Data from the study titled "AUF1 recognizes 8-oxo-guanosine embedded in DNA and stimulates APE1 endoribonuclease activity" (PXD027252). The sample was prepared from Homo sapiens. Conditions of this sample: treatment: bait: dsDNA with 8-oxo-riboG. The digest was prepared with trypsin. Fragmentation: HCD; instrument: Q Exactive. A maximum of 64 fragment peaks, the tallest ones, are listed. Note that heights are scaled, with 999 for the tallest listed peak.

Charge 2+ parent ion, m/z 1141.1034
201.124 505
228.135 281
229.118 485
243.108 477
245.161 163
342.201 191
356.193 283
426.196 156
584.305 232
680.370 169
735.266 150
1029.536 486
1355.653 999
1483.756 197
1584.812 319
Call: DILNQITKPNDVYSFSLASR (0.90)
Modifications: none | Theoretical neutral mass: 2280.1750 Da | Precursor error: +7.6 ppm | Matched intensity: 94% | Backbone bonds with an ion: 8 of 19 | From protein: Ovalbumin (SERPINB14, P01012) | Protein positions: 86-105 | Species: Gallus gallus | Precursor neutral mass: 2280.192 Da | Residues the ladder does not order: D1-I2, N4-Q5, P9-D11, V12-S14, F15-R20
What each peak is:
- 201.12: a2
- 228.14: int. LN
- 229.12: b2
- 243.11: int. NQ
- 342.20: b3
- 356.19: int. LNQ
- 426.20: int. PNDV
- 584.31: b5
- 680.37: y6
- 1029.54: y9
- 1355.65: y12
- 1483.76: y13
- 1584.81: y14